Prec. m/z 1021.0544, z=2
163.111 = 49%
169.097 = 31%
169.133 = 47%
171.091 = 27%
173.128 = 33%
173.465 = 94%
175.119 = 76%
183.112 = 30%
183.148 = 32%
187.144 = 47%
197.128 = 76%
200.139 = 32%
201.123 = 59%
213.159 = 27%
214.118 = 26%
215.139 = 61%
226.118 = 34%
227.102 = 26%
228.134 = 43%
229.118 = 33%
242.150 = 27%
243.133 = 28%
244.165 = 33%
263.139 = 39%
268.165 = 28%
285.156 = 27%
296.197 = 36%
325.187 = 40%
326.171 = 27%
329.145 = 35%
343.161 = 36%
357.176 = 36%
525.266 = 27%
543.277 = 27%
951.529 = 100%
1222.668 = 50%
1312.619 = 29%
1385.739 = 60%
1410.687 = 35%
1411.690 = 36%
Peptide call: LTVNDIYTVAPFGNLIYK
Confidence in the match: 90%
PTMs: none; Formula: C97H149N21O27; Theoretical neutral mass: 2040.0932 Da; Error: +0.5 ppm; Explained intensity: 34%; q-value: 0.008; Neutral mass: 2040.094 Da; Order taken from the database: L1-T2, V3-D5, Y7-A10, P11-K18
Annotation: 951.53 [y8], 1385.74 [y12], 215.14 [b2], 543.28 [b5], 197.13 [b2-H2O], 296.20 [b3-H2O], 525.27 [b5-H2O], 187.14 [a2], 268.17 [internal VAP], 285.16 [internal GNL], 329.15 [internal VND], 343.16 [internal NDI]

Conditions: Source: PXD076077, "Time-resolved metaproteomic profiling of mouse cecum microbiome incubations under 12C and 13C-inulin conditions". For digestion, trypsin was used. MS2 spectra: HCD, acquired on Orbitrap Fusion.